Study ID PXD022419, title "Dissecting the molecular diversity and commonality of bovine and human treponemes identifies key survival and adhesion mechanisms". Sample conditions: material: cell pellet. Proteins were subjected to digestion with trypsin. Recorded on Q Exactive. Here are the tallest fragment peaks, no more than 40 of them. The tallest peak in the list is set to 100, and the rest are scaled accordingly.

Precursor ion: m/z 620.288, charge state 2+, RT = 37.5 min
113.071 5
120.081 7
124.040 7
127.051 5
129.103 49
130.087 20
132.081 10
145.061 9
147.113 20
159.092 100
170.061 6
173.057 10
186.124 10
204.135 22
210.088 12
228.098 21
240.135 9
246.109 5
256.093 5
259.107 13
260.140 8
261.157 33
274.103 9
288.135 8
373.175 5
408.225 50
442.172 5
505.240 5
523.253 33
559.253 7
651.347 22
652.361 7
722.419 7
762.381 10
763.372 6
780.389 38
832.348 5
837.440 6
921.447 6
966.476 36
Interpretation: DGTWEKDFGGK
Estimated confidence: 99%
Chemical formula: C55H78N14O19; Calculated mass: 1238.5568 Da; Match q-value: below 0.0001; Observed mass: 1238.561 Da
Fragment ions: immonium F = 120.08 | y1-18 = 129.10 | y1-17 = 130.09 | a2 = 145.06 | y1 = 147.11 | immonium W = 159.09 | b2 = 173.06 | y2-18 = 186.12 | y2 = 204.14 | a3 = 246.11 | b3-18 = 256.09 | internal TW-28 = 260.14 | y3 = 261.16 | b3 = 274.10 | internal TW = 288.14 | internal EKD = 373.18 | y4 = 408.23 | b4-18 = 442.17 | y5-18 = 505.24 | y5 = 523.25 | internal WEKD = 559.25 | y6 = 651.35 | y7-18 = 762.38 | y7 = 780.39 | b7 = 832.35 | y8 = 966.48